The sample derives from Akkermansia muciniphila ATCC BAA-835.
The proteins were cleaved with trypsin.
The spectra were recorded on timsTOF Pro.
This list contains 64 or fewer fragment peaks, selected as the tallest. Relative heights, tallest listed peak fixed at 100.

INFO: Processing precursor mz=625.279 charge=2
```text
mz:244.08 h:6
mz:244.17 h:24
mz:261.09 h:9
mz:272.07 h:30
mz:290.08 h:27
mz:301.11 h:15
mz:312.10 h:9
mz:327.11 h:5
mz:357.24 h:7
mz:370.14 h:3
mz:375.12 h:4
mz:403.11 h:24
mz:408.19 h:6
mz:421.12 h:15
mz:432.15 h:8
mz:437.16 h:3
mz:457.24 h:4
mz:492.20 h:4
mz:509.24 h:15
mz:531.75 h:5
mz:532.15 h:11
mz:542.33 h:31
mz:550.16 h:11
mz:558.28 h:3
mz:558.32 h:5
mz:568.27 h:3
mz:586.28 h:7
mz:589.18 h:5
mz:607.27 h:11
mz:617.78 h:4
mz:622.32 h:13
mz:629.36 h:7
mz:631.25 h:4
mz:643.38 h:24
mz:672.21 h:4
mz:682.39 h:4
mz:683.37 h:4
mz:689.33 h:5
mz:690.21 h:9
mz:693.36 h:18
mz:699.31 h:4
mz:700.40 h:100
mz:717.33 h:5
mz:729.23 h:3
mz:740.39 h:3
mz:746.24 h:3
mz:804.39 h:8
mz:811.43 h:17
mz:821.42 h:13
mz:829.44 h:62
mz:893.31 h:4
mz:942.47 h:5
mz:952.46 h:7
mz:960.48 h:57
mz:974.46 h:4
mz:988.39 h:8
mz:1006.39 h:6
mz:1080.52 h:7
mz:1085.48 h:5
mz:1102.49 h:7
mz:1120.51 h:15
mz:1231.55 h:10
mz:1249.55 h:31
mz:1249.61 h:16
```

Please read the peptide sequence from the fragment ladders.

The precursor ion at m/z 625.279 carries charge 2+, so its neutral mass is 1248.543 Da.

Beginning at water plus a proton (19.018), read the y ions from the C-terminus:
y2 244.17: +225.15 = a gap that fits K + P (order open)
y3 357.24: +113.07 = L/I
y5 542.33: +185.09 = a gap that fits A + N, or G + Q (order open)
y6 643.38: +101.05 = T
y7 700.40: +57.02 = G
y8 829.44: +129.04 = E
y9 960.48: +131.04 = M
y10 1120.51: +160.03 = C(+57.02)
From the end of the y ladder to the whole peptide (MH+): 129.04 = E

b fragments, read from the N-terminus, starting with one proton (1.007):
b2 290.08: +289.07 = a gap that fits C(+57.02) + E (order open)
b3 421.12: +131.04 = M
b4 550.16: +129.04 = E
b ion 893.31: +343.15 = unidentified residues
b ion 1006.39: +113.08 = L/I
Taking water and the last b ion from MH+ leaves 225.15 = a gap that fits K + P (order open)

Reading, N- to C-terminus: EC(cam)MEGT[185.09 Da]L[225.15 Da] (unresolved stretches are given as masses). I and L are not distinguished.

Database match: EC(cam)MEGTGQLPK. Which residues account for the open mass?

GQ weighs 185.080, for the gap of 185.09.
PK weighs 225.148, for the gap of 225.15.
Total: 1248.548 Da calculated, 1248.543 Da from the precursor.

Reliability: 99%
Peak identities: 244.17 is y2 +PK; 357.24 is y3 +L; 542.33 is y5 +GQ; 643.38 is y6 +T; 700.40 is y7 +G; 829.44 is y8 +E; 960.48 is y9 +M; 1120.51 is y10 +C(cam); 290.08 is b2 +EC(cam); 421.12 is b3 +M; 550.16 is b4 +E; 893.31 is b8; 1006.39 is b9 +L; 682.39 is y7-H2O; 683.37 is y7-NH3; 811.43 is y8-H2O; 942.47 is y9-H2O; 1102.49 is y10-H2O; 272.07 is b2-H2O; 403.11 is b3-H2O; 532.15 is b4-H2O; 589.18 is b5-H2O; 690.21 is b6-H2O; 988.39 is b9-H2O; 1249.55 is parent; 261.09 is ME internal